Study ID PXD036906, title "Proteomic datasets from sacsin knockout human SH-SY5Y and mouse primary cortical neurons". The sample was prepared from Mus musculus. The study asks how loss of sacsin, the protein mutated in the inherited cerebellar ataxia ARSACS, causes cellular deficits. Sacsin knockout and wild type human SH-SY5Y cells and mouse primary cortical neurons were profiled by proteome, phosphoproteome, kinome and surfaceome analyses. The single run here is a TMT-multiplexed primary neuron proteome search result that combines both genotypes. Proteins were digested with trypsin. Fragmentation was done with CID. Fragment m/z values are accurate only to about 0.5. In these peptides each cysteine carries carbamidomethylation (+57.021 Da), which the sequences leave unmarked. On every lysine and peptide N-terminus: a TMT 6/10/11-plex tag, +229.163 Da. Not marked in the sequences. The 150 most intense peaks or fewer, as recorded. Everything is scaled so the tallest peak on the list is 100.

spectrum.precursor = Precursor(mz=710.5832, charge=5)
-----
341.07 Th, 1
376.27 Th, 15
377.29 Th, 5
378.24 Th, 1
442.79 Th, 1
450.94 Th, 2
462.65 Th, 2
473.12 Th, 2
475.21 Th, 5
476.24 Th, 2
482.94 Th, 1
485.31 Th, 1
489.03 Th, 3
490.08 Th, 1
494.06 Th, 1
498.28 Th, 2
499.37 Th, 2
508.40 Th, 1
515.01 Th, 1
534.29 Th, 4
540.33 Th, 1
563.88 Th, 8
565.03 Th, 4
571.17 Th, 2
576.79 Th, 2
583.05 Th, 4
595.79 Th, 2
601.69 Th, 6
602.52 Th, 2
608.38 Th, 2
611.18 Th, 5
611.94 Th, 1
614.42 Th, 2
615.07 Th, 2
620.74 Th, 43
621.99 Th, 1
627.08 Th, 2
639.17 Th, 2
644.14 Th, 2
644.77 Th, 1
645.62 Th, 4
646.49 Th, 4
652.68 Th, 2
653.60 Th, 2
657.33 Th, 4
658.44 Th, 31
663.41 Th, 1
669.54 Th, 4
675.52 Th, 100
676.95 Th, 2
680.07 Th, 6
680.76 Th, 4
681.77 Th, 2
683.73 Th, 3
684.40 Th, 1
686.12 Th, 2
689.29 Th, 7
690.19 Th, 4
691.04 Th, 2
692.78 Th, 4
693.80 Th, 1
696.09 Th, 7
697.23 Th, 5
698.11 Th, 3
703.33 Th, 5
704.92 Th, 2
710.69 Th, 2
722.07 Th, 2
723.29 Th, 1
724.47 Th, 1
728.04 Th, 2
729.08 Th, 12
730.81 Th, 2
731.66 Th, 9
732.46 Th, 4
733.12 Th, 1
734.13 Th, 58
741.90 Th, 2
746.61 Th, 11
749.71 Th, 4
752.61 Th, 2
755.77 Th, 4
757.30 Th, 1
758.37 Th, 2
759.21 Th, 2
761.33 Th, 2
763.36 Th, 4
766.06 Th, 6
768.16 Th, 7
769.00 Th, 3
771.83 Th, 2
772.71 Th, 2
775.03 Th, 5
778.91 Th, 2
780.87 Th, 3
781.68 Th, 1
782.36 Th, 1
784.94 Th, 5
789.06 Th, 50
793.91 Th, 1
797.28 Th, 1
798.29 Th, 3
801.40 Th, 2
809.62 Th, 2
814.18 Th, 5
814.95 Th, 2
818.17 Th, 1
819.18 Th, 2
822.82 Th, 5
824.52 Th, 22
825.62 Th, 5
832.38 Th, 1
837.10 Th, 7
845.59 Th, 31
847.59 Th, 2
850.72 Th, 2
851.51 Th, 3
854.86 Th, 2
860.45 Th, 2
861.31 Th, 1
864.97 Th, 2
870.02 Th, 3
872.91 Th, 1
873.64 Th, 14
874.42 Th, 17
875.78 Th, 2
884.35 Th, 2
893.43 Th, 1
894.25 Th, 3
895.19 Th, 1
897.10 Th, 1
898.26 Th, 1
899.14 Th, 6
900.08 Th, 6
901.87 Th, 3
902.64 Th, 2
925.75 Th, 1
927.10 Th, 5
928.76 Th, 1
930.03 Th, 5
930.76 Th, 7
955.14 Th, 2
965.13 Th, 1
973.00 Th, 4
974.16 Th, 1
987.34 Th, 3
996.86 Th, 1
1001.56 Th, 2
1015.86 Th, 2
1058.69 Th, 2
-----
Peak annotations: 675.52 y11(2+); 789.06 y13(2+); 845.59 y14(2+); 874.42 b16(2+)
Peptide: IPADQGIAGHVATTGQILNIPDAYAHPLFYR (80%); else another sequence or form (20%)
Measured neutral mass: 3547.880 Da